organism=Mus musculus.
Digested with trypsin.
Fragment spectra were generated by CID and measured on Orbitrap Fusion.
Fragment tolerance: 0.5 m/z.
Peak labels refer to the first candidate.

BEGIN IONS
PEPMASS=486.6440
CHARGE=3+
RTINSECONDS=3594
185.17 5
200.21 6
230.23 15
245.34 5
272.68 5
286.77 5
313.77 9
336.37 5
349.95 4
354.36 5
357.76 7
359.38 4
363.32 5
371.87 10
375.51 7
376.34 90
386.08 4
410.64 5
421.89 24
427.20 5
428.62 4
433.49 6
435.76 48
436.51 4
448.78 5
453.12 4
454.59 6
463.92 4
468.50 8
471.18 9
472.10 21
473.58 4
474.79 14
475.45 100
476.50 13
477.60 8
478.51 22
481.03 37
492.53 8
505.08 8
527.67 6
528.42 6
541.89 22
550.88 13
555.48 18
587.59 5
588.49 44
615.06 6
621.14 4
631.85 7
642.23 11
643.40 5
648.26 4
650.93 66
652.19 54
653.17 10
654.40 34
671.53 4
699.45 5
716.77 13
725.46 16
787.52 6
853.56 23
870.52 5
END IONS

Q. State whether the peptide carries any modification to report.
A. Yes, the peptide is modified: a TMT 6/10/11-plex tag on the N-terminus and a TMT 6/10/11-plex tag on K8.

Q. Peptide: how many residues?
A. Peptide length = 8 residues.

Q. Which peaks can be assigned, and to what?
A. b4++ = 371.87, y1 = 376.34, b5++ = 435.76, b2 = 471.18, parent-H2O+++ = 481.03, b7++ or y7-H2O++ = 541.89, y7++ = 550.88, y3 = 588.49, y4 = 716.77, b5 = 870.52

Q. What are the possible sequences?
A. [+229.1629]-QIRDQVLK[+229.1629]
Confidence: 0.98

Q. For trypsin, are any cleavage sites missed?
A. The chain stayed uncut after R3, which makes 1.

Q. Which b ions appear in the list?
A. b2, b4 and b5.